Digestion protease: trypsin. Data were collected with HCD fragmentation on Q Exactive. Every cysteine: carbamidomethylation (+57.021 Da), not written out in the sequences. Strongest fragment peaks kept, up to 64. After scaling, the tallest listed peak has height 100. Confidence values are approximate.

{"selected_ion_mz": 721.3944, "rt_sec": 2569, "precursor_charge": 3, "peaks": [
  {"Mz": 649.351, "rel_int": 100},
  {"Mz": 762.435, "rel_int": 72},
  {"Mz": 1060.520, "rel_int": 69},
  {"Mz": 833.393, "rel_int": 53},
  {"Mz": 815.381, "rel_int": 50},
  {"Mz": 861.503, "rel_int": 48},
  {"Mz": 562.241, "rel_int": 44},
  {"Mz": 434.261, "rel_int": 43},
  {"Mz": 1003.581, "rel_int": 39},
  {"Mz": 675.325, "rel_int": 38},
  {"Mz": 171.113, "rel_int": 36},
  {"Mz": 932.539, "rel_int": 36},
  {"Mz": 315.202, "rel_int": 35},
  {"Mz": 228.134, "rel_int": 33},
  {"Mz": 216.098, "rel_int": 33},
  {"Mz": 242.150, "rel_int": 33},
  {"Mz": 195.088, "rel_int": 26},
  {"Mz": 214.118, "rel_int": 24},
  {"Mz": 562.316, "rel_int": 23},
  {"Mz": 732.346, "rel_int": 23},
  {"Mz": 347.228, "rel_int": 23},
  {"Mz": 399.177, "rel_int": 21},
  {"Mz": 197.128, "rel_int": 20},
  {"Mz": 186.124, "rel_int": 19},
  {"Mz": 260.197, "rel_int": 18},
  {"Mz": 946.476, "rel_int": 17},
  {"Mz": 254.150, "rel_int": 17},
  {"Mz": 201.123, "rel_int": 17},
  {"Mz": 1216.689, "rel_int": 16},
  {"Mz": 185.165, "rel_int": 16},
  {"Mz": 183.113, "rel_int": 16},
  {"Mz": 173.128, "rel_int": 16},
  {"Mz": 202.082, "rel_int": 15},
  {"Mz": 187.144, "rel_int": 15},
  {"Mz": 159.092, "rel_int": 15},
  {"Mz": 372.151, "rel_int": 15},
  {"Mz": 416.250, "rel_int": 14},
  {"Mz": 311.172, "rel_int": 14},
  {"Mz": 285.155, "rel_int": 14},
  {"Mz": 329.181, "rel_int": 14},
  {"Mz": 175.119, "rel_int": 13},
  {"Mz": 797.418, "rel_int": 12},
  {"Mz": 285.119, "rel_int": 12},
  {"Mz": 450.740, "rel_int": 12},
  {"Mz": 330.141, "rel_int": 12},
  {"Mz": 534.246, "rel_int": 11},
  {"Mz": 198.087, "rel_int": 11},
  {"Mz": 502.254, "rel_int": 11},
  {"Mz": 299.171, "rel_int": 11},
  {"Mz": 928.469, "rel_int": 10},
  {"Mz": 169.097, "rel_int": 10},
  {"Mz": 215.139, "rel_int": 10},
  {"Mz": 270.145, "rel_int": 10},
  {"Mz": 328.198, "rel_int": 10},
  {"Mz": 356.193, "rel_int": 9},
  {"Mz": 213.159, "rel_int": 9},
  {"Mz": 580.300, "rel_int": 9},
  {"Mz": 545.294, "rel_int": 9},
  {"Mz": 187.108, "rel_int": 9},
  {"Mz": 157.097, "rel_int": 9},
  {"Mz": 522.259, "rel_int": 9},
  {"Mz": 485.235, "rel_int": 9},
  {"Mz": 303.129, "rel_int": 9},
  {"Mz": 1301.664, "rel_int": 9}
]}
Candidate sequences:
* HGGFYLGTIGGVAAVLSQSSIK, probability 0.99
Formula: C98H156N26O29
Calculated monoisotopic mass: 2161.1532 Da
Precursor error: +3.8 ppm
Matched intensity: 84%
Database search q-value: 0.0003
Precursor neutral mass: 2161.161 Da
Stretches of unproven order: H1-G2, G3-F4, I21-K22
Peaks accounted for: 260.197 -> y2, 347.228 -> y3, 434.261 -> y4, 562.316 -> y5, 649.351 -> y6, 762.435 -> y7, 861.503 -> y8, 932.539 -> y9, 1003.581 -> y10, 1216.689 -> y13, 195.088 -> b2, 399.177 -> b4, 562.241 -> b5, 675.325 -> b6, 732.346 -> b7, 833.393 -> b8, 946.476 -> b9, 502.254 -> b10(2+), 1060.520 -> b11, 580.300 -> b12(2+), 1301.664 -> b14, 416.250 -> y4-H2O, 545.294 -> y5-NH3, 815.381 -> b8-H2O, 928.469 -> b9-H2O, 534.246 -> a5, 157.097 -> int GV, 171.113 -> int LG, 173.128 -> int LS-CO, 183.113 -> int LS-H2O, 185.165 -> int VL-CO, 187.144 -> int TI-CO, 197.128 -> int TI-H2O, 198.087 -> int SQ-H2O, 201.123 -> int LS, 213.159 -> int VL, 214.118 -> int GGV, 215.139 -> int TI, 216.098 -> int SQ, 228.134 -> int IGG, 242.150 -> int VAA, 285.119 -> int SQS-H2O, 285.155 -> int GGVA, 299.171 -> int GVAA, 303.129 -> int SQS, 311.172 -> int LSQ-H2O, 329.181 -> int LSQ